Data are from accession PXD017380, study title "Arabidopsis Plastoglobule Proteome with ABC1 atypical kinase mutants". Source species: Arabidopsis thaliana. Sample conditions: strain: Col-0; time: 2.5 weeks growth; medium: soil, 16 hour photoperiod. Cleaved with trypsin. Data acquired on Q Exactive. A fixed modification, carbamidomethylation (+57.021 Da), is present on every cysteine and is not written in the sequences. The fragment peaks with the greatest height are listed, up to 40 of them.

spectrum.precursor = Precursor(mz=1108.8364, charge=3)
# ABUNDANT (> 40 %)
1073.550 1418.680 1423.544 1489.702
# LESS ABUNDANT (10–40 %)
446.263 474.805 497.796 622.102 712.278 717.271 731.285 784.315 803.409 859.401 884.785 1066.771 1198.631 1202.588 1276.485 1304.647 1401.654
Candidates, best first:
- AEEGNTEAESEEFVAEIADTEGNVEEVVEAK | 0.90
Modifications: none
Elemental formula: C138H214N34O61
Precursor mass error: +5.6 ppm
Share of listed intensity explained: 74%
Cleavages seen: 9 of 30
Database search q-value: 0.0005
Explained peaks: {"446.263": "y4", "731.285": "b7", "784.315": "b8-H2O", "803.409": "y7", "1073.550": "y10", "1202.588": "y11", "1276.485": "b12", "1401.654": "y13-NH3", "1418.680": "y13", "1423.544": "b13", "1489.702": "y14"}